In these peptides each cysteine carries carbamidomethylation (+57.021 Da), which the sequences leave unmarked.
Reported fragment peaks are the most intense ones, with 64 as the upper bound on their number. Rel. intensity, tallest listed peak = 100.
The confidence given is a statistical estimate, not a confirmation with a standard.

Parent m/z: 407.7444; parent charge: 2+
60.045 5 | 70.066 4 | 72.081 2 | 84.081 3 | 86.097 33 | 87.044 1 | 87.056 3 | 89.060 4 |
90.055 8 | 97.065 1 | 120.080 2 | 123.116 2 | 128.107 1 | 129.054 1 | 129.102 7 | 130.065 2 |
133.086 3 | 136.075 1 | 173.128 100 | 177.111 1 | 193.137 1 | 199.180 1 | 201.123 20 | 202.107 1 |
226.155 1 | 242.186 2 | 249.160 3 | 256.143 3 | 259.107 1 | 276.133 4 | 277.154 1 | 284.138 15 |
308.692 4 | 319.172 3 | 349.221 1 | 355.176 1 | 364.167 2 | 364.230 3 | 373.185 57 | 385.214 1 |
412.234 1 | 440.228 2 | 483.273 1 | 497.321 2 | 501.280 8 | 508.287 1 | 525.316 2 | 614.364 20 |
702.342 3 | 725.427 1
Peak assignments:
90.06  y1
276.13  y2
373.19  y3
501.28  y4
614.36  y5
364.23  y6^2+
201.12  b2
725.43  b6
355.18  y3-H2O
483.27  y4-H2O
60.05  a1
173.13  a2
226.16  internal-KP
242.19  internal-LK
256.14  internal-PW-CO
284.14  internal-PW
412.23  internal-KPW
525.32  internal-LKPW
70.07  immonium P
84.08  immonium K-NH3
86.10  immonium L/I
Ranking: {"SLLKPWA": "99%"}
Modified residues: none
Formula: C40H63N9O9
Theoretical neutral mass: 813.4749 Da
Precursor mass error: -0.8 ppm
Backbone bonds with an ion: 6 of 6
Protein match: Extracellular glycoprotein lacritin (LACRT, Q9GZZ8)
Organism: Homo sapiens
Observed mass: 813.474 Da
Residues whose order the peaks leave open: none

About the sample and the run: The sample derives from Homo sapiens. Recorded for this sample: strain: HEK293T; material: immunoprecipitated Flag-tagged G6PD (gel band); extract: anti-Flag immunoprecipitation, in-gel tryptic digest. Protease for the digest: trypsin. Data were collected with HCD fragmentation on Q Exactive.